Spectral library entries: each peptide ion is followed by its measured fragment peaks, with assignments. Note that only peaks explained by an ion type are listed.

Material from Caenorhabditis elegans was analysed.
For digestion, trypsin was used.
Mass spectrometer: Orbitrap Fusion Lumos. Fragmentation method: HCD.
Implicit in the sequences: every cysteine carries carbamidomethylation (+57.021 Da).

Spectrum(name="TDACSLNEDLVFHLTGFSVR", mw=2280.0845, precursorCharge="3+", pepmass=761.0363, peak_list={133.0433: (1287, "immonium C(cam)"), 175.1194: (1680, "y1"), 187.1447: (7231, "internal LT-CO"), 189.0880: (1827, "a2"), 201.1245: (1003, "internal SL"), 215.1406: (1109, "internal LT"), 217.0827: (8032, "b2"), 228.1357: (919, "internal LN"), 232.0759: (1346, "internal AC"), 244.0937: (1422, "internal NE"), 288.1197: (2417, "b3"), 359.1225: (1989, "internal NED"), 472.2046: (1218, "internal LNED"), 565.3118: (2019, "y5"), 666.3581: (4629, "y6"), 695.8767: (1356, "y12 2+"), 779.4423: (5288, "y7"), 817.4256: (1990, "y14 2+"), 817.9249: (2761, "y14 2+ isotope"), 873.9678: (2170, "y15 2+"), 916.5029: (6348, "y8"), 997.5083: (1772, "y17 2+"), 1063.5730: (10000, "y9"), 1162.6431: (2416, "y10"), 1275.7212: (1600, "y11")})
Confidence: 99%

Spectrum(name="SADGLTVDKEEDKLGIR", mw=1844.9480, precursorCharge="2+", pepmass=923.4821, peak_list={175.1201: (2304, "y1"), 331.1266: (2988, "b4"), 586.4070: (7713, "y5"), 786.9374: (3849, "y14 2+"), 914.4829: (5045, "p-H2O 2+"), 1087.6072: (5206, "y9"), 1202.6464: (10000, "y10"), 1260.5594: (3827, "b12"), 1301.7087: (7937, "y11"), 1402.7720: (6883, "y12")})
Confidence: 99%

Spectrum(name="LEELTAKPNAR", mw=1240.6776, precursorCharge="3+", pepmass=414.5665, peak_list={173.0935: (842, "internal TA"), 175.1199: (1853, "y1"), 200.1404: (919, "internal AK"), 215.1403: (5410, "a2"), 225.1238: (454, "b2-H2O"), 226.1562: (497, "internal KP"), 231.0972: (451, "internal EE-CO"), 241.0846: (516, "internal EE-H2O"), 243.1355: (2201, "b2"), 259.0943: (1414, "internal EE"), 293.1786: (587, "y5 2+"), 301.1891: (1059, "internal TAK"), 372.1796: (555, "b3"), 379.2223: (2070, "y7 2+"), 435.7647: (1353, "y8 2+"), 440.2277: (1092, "y4-NH3"), 457.2553: (10000, "y4"), 491.2787: (797, "y9-H2O 2+"), 500.2874: (970, "y9 2+"), 555.8044: (628, "y10-H2O 2+"), 556.3101: (673, "y10-H2O 2+ isotope"), 564.8096: (553, "y10 2+"), 565.3080: (610, "y10 2+ isotope"), 585.3512: (2852, "y5"), 656.3887: (3674, "y6"), 757.4360: (4399, "y7"), 870.5212: (891, "y8")})
Confidence: 99%